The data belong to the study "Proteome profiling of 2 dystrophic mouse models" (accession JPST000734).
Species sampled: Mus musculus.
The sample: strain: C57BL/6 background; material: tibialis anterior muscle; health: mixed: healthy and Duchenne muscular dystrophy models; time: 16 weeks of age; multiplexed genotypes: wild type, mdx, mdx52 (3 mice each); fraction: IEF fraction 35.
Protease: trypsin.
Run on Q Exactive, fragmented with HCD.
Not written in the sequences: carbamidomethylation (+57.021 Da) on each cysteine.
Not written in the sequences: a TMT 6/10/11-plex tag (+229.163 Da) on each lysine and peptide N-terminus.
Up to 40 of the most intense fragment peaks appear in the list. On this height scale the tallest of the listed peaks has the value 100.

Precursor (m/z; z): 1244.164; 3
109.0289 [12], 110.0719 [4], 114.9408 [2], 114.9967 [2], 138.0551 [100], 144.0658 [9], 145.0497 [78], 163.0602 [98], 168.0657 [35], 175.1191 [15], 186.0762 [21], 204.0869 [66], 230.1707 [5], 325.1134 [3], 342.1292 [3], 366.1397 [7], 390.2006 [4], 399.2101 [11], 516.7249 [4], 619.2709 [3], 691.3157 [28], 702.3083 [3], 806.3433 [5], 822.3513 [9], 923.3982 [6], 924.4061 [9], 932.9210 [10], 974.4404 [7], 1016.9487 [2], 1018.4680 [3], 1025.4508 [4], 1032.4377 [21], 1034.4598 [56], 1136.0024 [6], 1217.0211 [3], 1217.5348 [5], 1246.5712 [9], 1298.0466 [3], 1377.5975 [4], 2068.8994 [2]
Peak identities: 175.1191 [y1 +R], 399.2101 [y3 +SH], 691.3157 [y5 +YE], 806.3433 [y6 +D], 1032.4377 [y8 +PE], 516.7249 [y8^2+], 1246.5712 [y10 +TI], 390.2006 [b1 +C], 619.2709 [b3 +ND], 702.3083 [b4-18], 138.0551 [HexNAc fragment], 144.0658 [HexNAc fragment], 168.0657 [HexNAc-2H2O], 186.0762 [HexNAc-H2O], 204.0869 [HexNAc], 366.1397 [HexHexNAc], 932.9210 [Y0^2+], 1034.4598 [Y1^2+], 1136.0024 [Y2^2+], 1217.0211 [Y3^2+], 1298.0466 [Y4^2+], 342.1292 [PED internal], 110.0719 [imm(H)], 230.1707 [whole tag]
Likeliest peptide: CN(+1864.63)DTIPEDYESHR as its M+1 isotope (confidence 90%)
PTMs: an N-glycan of composition HexNAc2Hex9 on N2
Elemental formula: C144[13C]4H234N23[15N]O84S
Matched intensity: 64%
Neutral mass: 3729.470 Da (M+1 peak)